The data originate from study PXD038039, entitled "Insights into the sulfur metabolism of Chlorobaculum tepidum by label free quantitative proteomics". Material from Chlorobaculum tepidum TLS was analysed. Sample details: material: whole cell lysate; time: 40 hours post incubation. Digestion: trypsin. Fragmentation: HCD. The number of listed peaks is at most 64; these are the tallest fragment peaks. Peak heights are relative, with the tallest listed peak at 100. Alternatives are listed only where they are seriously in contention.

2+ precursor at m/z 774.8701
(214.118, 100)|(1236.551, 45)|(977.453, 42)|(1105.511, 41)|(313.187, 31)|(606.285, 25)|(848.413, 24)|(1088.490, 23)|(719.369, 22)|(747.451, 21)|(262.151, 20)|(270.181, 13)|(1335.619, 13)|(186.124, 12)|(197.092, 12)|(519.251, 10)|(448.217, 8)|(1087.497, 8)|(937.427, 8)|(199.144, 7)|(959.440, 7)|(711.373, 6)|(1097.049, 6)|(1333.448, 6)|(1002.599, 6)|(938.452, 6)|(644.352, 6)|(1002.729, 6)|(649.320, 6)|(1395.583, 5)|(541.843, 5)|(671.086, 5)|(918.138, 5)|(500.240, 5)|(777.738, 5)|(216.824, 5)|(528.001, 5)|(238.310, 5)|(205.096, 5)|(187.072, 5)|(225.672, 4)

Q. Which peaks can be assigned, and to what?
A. b2 = 214.118; y11 = 1236.551; y9 = 977.453; y10 = 1105.511; b3 = 313.187; y6 = 606.285; y8 = 848.413; y10-NH3 = 1088.490; y7 = 719.369; y2 = 262.151; y12 = 1335.619; a2 = 186.124; b2-NH3 = 197.092; y5 = 519.251; y4 = 448.217; y10-H2O = 1087.497; y9-H2O = 959.440; int(GE) = 187.072

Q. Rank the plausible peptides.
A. VNVMQEELSAGESR (confidence 99%)

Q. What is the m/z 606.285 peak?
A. Peak m/z 606.285 -> y6: the last 6 residues (SAGESR), charge 1+.

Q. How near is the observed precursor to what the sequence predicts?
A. Calculation gives m/z 774.8698, hence an error of +0.4 ppm.